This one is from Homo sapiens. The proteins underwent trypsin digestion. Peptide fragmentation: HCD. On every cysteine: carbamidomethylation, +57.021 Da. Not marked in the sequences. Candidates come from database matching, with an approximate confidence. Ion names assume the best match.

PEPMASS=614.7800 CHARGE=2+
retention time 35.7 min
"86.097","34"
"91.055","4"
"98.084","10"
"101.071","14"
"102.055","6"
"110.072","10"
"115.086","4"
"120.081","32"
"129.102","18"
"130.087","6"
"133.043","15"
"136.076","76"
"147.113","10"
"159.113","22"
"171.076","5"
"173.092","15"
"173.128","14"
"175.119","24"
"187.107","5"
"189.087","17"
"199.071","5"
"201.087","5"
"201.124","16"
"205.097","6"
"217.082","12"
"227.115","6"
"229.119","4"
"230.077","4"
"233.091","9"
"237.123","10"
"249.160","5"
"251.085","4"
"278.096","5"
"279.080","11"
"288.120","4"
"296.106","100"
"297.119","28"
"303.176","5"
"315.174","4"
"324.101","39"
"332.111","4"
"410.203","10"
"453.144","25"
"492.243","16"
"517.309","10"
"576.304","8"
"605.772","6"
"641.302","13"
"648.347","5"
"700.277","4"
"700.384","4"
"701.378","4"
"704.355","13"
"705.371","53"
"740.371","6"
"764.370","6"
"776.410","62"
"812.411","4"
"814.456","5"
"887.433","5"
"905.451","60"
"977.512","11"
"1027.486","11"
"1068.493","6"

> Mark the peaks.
[(175.119, "y1"), (303.176, "y3"), (517.309, "y5"), (648.347, "y6"), (705.371, "y7"), (776.410, "y8"), (905.451, "y9"), (324.101, "b2"), (453.144, "b3"), (887.433, "y9-H2O"), (133.043, "a1"), (296.106, "a2"), (605.772, "p-H2O++"), (173.092, "int EA-CO"), (201.087, "int EA"), (86.097, "imm. L/I"), (102.055, "imm. E"), (136.076, "imm. Y")]

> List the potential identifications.
CYEAGMTLGAR, probability 90%

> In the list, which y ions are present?
y1, y3, y5, y6, y7, y8 and y9.

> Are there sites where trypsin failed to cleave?
Count: 0.